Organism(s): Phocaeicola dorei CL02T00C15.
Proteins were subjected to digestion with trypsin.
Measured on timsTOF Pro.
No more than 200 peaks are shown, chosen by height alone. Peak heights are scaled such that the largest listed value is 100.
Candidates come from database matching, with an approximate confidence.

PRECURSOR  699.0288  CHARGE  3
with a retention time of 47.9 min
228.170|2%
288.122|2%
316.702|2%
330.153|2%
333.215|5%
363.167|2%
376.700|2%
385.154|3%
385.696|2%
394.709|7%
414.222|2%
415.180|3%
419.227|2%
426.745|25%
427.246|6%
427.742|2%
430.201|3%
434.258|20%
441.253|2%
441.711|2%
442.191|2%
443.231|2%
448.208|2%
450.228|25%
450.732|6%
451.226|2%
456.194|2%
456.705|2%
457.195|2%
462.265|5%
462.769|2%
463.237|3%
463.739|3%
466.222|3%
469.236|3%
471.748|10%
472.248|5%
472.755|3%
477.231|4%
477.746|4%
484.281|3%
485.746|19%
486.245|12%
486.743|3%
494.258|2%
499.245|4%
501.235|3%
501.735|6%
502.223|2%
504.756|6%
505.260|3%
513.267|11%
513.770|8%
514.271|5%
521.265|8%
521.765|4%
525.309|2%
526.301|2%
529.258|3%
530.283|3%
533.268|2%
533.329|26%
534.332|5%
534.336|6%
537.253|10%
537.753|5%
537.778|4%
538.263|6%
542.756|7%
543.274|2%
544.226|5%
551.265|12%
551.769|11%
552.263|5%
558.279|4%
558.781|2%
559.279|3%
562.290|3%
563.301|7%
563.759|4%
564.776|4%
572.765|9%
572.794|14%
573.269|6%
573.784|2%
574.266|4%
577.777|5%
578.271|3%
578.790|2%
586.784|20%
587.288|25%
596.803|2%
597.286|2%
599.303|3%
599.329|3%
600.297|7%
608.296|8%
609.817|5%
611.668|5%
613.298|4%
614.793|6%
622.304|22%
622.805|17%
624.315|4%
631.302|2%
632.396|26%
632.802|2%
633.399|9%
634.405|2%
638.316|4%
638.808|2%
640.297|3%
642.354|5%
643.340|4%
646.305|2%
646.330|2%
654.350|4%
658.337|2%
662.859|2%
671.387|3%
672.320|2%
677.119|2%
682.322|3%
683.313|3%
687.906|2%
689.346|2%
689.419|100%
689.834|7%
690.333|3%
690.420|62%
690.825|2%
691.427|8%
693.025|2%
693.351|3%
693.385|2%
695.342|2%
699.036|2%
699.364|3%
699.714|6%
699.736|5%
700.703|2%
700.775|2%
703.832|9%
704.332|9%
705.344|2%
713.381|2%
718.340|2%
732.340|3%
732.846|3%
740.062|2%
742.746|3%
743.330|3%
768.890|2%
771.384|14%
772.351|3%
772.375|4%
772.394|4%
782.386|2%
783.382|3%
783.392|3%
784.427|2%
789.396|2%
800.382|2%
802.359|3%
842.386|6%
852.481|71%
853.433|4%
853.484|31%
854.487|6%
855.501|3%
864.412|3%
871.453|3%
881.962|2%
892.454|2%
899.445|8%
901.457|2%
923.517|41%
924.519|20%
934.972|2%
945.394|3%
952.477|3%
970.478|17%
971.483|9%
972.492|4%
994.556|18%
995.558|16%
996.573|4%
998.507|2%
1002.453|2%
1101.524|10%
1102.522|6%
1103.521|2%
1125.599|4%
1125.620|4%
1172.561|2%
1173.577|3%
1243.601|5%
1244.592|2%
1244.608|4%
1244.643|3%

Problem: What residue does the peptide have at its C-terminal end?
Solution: Lysine, K.

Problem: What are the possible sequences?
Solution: VKEGDLEQAMAAYGVVTSVK
Match probability: 99%

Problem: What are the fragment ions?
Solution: 228.170 is b2, 316.702 is y6++, 333.215 is y3, 363.167 is internal AAYG, 415.180 is internal EGDL, 419.227 is internal YGVV, 426.745 is y8++, 427.246 is y8++ M+1, 434.258 is y4, 441.711 is b8-NH3++, 450.228 is b8++, 450.732 is b8++ M+1, 462.265 is y9++, 462.769 is y9++ M+1, 477.231 is b9-NH3++, 485.746 is b9++, 486.245 is b9++ M+1, 486.743 is b9++ M+2, 529.258 is b5, 533.329 is y5, 534.332 is y5 M+1, 534.336 is y5 M+1, 542.756 is b10-NH3++, 551.265 is b10++, 551.769 is b10++ M+1, 563.301 is y11++, 577.777 is b11-H2O++, 578.271 is b11-NH3++, 586.784 is b11++, 587.288 is b11++ M+1, 613.298 is b12-H2O++, 622.304 is b12++, 622.805 is b12++ M+1, 632.396 is y6, 633.399 is y6 M+1, 634.405 is y6 M+2, 642.354 is b6, 689.419 is y7, 690.420 is y7 M+1, 691.427 is y7 M+2, 693.025 is p-H2O+++, 703.832 is b13++, 704.332 is b13++ M+1, 732.340 is b14++, 732.846 is b14++ M+1, 771.384 is b7, 772.394 is b7 M+1, 852.481 is y8, 853.484 is y8 M+1, 854.487 is y8 M+2, 871.453 is a8, 899.445 is b8, 923.517 is y9, 924.519 is y9 M+1, 952.477 is b9-H2O, 970.478 is b9, 971.483 is b9 M+1, 972.492 is b9 M+2, 994.556 is y10, 995.558 is y10 M+1, 998.507 is y19++, 1101.524 is b10, 1102.522 is b10 M+1, 1103.521 is b10 M+2, 1125.599 is y11, 1172.561 is b11, 1243.601 is b12, 1244.608 is b12 M+1

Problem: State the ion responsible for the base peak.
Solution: Ion: y7. m/z: 689.419. Corresponds to the last 7 residues (GVVTSVK), charge 1+.

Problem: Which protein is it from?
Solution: RNA-binding protein (F2Y51_19880, A0A4Q5HNJ4), residues 12 to 31 (other genes whose proteins hold it: 1).

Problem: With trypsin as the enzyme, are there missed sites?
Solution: The peptide has 1, after K2.